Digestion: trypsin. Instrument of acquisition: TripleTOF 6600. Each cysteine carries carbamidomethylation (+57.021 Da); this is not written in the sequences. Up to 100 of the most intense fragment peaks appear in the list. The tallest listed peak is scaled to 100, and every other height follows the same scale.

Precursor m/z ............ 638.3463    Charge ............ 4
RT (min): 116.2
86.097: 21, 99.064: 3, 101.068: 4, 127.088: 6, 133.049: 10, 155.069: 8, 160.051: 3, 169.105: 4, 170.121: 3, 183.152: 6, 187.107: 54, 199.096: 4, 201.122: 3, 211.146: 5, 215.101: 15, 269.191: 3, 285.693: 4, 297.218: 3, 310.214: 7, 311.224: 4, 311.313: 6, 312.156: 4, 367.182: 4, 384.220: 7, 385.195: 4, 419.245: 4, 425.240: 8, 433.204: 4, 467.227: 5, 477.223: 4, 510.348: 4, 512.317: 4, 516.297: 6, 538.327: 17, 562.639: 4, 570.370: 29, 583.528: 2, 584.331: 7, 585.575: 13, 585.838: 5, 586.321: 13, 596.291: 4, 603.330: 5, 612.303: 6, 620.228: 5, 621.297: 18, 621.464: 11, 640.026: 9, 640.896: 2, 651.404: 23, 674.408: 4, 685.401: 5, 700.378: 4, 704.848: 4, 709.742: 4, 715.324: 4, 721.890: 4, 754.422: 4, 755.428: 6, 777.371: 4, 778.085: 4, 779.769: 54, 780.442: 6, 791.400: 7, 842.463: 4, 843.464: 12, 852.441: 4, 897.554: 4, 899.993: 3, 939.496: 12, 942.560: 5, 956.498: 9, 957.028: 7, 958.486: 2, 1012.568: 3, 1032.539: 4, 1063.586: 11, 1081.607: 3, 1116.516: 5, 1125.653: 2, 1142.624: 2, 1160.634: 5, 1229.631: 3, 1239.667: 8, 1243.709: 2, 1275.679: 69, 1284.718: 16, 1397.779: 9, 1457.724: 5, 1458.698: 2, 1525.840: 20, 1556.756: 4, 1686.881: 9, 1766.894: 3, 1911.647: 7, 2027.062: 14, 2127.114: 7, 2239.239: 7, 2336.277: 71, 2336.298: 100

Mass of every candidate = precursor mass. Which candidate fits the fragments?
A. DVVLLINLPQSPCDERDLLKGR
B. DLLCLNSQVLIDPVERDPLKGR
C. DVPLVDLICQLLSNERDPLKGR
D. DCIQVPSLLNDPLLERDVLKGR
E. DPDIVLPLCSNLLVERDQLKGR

Option: C; peptide: DVPLVDLICQLLSNERDPLKGR. Matched ions (b and y): 2 for A, 4 for B, 16 for C, 1 for D and 0 for E.

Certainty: confident
Labelled peaks:
y5 570.37
y5++ 285.69
y6 685.40
y10++ 586.32
y11 1284.72
y12 1397.78
y13 1525.84
y14+++ 562.64
y15++ 899.99
y17 2027.06
y18++ 1063.59
y19 2239.24
y20 2336.28
b2 215.10
b3 312.16
b4 425.24
y13-H2O++ 754.42
a2 187.11
internal VPL 310.21
internal PLVDL 538.33
immonium L/I 86.10